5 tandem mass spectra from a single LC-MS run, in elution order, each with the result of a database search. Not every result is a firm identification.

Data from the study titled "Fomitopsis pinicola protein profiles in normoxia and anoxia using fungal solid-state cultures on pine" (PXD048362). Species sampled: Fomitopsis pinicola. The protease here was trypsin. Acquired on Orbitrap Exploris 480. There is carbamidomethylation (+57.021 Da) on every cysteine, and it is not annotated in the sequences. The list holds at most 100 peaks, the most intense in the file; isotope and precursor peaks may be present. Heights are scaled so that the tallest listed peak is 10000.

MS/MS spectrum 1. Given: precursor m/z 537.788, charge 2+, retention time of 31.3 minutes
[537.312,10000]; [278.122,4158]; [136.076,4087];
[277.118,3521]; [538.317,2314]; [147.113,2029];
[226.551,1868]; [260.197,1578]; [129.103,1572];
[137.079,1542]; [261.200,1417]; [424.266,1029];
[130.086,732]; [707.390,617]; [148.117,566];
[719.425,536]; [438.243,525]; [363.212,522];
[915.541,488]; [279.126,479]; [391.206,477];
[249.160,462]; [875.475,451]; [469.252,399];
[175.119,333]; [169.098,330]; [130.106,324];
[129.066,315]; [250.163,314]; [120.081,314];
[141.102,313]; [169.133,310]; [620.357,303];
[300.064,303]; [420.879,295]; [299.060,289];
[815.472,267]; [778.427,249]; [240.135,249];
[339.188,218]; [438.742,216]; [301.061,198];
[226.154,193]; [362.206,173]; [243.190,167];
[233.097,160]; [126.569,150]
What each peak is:
b2 129.066
Imm-Y 136.076
y1 175.119
int(AAP) 240.135
y8++ 438.243
y8++ 13C 438.742
y6 707.390
y7 778.427
y8 875.475
Proposed peptides:
1) GAAPAAQYLGR (leaning)

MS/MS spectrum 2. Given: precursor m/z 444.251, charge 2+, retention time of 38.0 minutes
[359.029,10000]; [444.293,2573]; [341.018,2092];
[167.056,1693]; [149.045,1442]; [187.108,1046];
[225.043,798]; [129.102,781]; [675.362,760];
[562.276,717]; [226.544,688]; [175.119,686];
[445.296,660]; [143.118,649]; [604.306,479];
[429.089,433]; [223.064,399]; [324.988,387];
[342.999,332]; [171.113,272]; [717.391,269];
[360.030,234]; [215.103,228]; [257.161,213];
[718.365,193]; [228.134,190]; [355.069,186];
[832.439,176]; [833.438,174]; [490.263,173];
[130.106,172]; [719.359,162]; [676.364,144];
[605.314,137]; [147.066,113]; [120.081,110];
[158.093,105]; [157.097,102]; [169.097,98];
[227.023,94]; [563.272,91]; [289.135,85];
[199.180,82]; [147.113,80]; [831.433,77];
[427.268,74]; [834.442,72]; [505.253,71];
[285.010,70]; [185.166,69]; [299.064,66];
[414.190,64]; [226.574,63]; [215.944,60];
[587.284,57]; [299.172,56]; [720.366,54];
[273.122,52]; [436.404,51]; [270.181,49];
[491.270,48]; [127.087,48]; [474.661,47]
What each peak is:
a2 143.118
y1-NH3 158.093
b2 171.113
y1 175.119
y2-NH3 273.122
y4 490.263
y4 13C 491.270
y5-NH3 587.284
y5 604.306
y5 13C 605.314
y6 717.391
Proposed peptides:
1) GIINSLDR (fairly confident)
Modified residues: none
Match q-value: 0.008
Order not shown by the fragments: G1-I2, S5-D7

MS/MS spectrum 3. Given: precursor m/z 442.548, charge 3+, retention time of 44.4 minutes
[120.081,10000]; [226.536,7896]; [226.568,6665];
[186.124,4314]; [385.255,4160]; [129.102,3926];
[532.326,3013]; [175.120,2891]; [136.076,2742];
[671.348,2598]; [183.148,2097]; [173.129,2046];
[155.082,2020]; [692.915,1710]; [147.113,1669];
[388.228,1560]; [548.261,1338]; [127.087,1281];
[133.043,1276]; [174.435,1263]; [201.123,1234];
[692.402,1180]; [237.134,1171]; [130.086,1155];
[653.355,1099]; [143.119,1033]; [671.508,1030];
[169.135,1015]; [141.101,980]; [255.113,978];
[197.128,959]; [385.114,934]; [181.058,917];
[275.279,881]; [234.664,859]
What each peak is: nothing assigned
Proposed peptides: unassigned

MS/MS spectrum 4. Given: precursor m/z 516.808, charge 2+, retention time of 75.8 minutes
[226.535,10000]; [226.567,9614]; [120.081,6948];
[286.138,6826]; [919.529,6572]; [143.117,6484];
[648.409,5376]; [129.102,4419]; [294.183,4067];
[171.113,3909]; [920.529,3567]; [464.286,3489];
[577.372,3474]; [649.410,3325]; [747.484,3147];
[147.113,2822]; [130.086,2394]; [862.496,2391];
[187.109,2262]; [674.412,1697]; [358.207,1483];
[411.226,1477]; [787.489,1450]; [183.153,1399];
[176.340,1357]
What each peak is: nothing assigned
Proposed peptides: not identified

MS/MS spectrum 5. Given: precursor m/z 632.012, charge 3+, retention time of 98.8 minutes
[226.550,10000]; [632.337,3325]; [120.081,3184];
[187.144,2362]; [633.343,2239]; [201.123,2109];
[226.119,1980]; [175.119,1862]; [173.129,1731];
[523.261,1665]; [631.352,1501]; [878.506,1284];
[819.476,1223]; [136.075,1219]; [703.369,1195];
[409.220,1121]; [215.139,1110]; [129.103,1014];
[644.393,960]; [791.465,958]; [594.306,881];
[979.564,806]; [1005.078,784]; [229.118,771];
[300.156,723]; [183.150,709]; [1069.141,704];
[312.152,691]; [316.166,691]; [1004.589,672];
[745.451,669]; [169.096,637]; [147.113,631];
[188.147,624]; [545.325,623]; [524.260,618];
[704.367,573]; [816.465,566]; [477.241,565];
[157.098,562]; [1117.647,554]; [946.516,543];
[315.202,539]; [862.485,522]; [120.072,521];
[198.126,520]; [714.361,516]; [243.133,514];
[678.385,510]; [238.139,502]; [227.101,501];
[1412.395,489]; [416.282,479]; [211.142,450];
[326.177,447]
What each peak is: nothing assigned
Proposed peptides: unknown